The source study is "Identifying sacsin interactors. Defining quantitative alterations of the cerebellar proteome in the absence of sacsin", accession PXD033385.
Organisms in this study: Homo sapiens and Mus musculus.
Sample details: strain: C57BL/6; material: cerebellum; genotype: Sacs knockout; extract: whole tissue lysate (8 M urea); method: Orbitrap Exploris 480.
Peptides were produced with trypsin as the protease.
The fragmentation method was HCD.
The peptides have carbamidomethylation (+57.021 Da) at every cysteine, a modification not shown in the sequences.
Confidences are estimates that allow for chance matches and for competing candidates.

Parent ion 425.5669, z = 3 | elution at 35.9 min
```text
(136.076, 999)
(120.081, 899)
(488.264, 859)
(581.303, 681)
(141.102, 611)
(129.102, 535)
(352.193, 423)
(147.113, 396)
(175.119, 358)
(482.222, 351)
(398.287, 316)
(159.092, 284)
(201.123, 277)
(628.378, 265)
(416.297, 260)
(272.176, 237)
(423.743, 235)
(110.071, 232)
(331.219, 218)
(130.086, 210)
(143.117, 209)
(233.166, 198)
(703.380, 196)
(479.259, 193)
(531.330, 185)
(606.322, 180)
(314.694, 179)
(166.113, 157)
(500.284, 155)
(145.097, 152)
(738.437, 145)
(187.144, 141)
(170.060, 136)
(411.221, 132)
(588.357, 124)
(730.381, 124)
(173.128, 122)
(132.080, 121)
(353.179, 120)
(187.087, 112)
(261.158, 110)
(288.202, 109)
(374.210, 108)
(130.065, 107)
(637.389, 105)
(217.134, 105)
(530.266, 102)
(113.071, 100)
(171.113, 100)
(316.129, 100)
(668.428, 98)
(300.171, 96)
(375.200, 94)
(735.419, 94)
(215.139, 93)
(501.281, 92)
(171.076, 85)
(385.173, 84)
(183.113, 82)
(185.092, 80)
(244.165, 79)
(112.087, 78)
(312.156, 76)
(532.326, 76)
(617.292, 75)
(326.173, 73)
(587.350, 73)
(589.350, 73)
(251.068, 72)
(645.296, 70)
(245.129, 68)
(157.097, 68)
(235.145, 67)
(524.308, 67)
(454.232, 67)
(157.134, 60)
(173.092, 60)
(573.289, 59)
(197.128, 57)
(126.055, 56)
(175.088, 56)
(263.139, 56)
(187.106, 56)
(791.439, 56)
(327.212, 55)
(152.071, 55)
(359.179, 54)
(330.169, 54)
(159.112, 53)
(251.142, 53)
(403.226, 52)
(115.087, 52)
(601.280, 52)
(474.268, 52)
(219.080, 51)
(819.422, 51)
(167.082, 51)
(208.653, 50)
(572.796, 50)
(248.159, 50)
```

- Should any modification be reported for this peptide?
  No.

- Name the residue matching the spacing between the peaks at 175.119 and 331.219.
  Measured gap 156.100 versus residue mass 156.101: a match to arginine (R).

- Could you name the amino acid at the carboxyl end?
  It is arginine (R).

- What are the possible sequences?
  LWEVTVTDRR, 99%

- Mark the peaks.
  112.087 [immonium R-NH3] | 159.092 [immonium W] | 166.113 [y2++] | 175.119 [y1+] | 272.176 [a2+] | 300.171 [b2+] | 331.219 [y2+] | 374.210 [y6++] | 423.743 [y7++] | 479.259 [y8-H2O++] | 488.264 [y8++] | 530.266 [y4-NH3+] | 581.303 [y9++] | 730.381 [y6-NH3+]

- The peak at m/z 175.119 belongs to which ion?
  m/z 175.119 is y1+: the last residue (R), charge 1+.

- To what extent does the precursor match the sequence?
  The expected m/z is 425.5666, making the error +0.8 ppm.